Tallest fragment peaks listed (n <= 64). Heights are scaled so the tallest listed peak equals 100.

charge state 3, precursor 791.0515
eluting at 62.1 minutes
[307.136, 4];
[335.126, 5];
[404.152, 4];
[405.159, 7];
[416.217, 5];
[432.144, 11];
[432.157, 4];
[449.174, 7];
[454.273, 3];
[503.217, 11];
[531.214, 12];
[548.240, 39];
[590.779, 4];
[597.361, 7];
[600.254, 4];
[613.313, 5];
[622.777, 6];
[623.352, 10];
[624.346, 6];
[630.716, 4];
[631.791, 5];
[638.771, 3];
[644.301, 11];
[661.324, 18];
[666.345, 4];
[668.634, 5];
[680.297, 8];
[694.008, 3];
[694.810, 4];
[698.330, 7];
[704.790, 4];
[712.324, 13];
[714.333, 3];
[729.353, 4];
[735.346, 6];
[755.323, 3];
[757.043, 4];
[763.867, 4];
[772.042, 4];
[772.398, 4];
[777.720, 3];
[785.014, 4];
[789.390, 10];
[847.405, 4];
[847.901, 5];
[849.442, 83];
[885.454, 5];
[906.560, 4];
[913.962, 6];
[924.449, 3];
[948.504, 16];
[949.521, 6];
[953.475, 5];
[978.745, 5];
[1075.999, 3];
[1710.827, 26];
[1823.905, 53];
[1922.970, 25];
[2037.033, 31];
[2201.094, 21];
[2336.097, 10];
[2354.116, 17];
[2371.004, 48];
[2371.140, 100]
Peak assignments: 2371.140 = precursor+, 849.442 = y7+, 1823.905 = y15+, 548.240 = b5+, 2037.033 = y17+, 1710.827 = y14+, 1922.970 = y16+, 661.324 = b6+, 948.504 = y8+, 531.214 = b5-NH3+, 644.301 = b6-NH3+, 789.390 = b7+, 623.352 = y5+, 449.174 = b4+, 735.346 = y12++, 613.313 = y10++, 847.901 = y14-NH3++ iso1, 885.454 = b8-NH3+, 416.217 = y7-H2O++, 953.475 = y16-NH3++, 847.405 = y14-NH3++, 772.042 = y19+++, 307.136 = a3+, 432.157 = b4-NH3+
Candidate peptides:
1. GNYNVIQIDENYVPEPLEHK [99%]
Modifications: none | Molecular formula: C106H159N27O35 | Calculated monoisotopic mass: 2370.1492 Da | Share of listed intensity explained: 63% | Cleavages seen: 11 of 19 | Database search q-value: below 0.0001

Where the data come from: Enzymatic digestion was performed using trypsin.